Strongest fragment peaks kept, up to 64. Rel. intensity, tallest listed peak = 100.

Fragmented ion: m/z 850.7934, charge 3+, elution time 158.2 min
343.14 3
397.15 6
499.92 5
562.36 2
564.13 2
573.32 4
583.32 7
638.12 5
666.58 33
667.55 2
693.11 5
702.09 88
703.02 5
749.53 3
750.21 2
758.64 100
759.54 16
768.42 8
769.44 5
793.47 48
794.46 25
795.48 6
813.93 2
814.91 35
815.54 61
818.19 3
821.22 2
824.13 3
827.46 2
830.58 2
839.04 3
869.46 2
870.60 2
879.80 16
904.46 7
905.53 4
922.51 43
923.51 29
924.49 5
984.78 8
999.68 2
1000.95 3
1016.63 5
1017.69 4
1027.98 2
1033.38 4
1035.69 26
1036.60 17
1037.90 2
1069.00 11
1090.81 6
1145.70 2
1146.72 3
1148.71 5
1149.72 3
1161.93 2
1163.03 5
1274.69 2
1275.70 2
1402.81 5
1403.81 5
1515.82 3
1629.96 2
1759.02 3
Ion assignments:
- b1, 343.14
- y6, 583.32
- b10^2, 666.58
- b11^2, 702.09
- b12-H2O^2, 749.53
- b12^2, 758.64
- b5, 768.42
- b5 13C, 769.44
- y8, 793.47
- y8 13C, 794.46
- b13^2, 814.91
- b6, 869.46
- b14^2, 879.80
- y9-H2O, 904.46
- y9-H2O 13C, 905.53
- y9, 922.51
- y9 13C, 923.51
- b16^2, 984.78
- b7, 1016.63
- b17^2, 1027.98
- y10, 1035.69
- y10 13C, 1036.60
- b18-H2O^2 or b18-NH3^2, 1069.00
- b8, 1145.70
- y11, 1148.71
- y11 13C, 1149.72
- b9, 1274.69
- b9 13C, 1275.70
- b11, 1402.81
- b11 13C, 1403.81
- b12, 1515.82
Best hit: (+229.16)-LPDNVTFEEGALIEPLSVGIHA
How sure: confident
Formula: C113[13C]4H185N26[15N]O36; Calculated monoisotopic mass: 2549.3580 Da; Precursor error: +0.1 ppm; Explained intensity: 75%; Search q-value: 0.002; Source protein: Sorbitol dehydrogenase (SORD, Q00796); Protein's organism: Homo sapiens; Order not shown by the fragments: P2-V5, P15-L16, V18-A22

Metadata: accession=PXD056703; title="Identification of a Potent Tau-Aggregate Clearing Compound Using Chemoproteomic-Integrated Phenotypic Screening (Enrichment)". The material is from Homo sapiens. Sample conditions: strain: SH-SY5Y; material: cell lysate; extract: streptavidin enrichment of probe-labelled proteins. Enzyme used for proteolysis: trypsin. Instrument: Orbitrap Fusion Lumos; fragmentation: CID. Fragment masses are of low resolution, good to about 0.5 m/z.